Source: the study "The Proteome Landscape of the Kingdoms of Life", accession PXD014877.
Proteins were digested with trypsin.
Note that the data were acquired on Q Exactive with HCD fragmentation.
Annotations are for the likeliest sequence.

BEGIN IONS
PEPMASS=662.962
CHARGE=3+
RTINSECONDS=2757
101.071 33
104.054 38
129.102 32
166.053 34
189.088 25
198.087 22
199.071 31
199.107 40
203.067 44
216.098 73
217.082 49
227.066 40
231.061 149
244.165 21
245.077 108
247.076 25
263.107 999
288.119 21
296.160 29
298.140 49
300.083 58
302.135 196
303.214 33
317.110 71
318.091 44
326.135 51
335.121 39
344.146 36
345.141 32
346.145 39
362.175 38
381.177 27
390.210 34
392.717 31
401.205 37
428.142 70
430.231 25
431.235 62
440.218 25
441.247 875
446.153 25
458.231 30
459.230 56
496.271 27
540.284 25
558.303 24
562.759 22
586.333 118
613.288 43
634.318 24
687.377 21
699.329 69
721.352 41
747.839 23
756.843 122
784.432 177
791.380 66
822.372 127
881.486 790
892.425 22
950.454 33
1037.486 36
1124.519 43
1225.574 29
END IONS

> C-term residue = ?
K, lysine.

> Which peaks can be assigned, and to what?
303.21 is y2, 634.32 is y5, 721.35 is y6, 950.45 is y8, 1037.49 is y9, 1124.52 is y10, 562.76 is y10 2+, 1225.57 is y11, 613.29 is y11 2+, 699.33 is y13 2+, 756.84 is y14 2+, 822.37 is y15 2+, 245.08 is b2, 344.15 is b3, 129.10 is y1-H2O, 747.84 is y14-H2O 2+, 227.07 is b2-H2O, 326.14 is b3-H2O, 217.08 is a2, 101.07 is imm. Q, 104.05 is imm. M

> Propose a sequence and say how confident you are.
1. EDVMDATTSSQTSSEDRK (90%)

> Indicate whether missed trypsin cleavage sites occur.
Uncut after R17; total 1.